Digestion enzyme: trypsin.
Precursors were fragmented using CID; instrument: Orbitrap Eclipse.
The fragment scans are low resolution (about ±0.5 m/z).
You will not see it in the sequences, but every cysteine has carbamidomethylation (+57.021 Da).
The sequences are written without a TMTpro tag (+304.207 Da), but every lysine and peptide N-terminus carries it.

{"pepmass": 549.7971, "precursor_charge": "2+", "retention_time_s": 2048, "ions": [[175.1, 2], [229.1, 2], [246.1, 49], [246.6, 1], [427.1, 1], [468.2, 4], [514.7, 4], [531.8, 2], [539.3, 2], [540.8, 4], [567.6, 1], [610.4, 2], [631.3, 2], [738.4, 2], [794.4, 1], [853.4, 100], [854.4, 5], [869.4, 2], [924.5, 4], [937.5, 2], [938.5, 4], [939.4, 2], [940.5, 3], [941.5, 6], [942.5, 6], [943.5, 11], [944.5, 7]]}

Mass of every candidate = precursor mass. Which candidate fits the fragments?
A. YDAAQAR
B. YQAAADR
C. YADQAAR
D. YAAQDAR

D

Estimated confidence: 99%
Annotated peaks:
y1: 175.1
y2-17: 229.1
y2: 246.1
b1: 468.2
b2: 539.3
p-18(2+): 540.8
b3: 610.4
y6: 631.3
b4: 738.4
b5: 853.4
b5 isotope: 854.4
b6: 924.5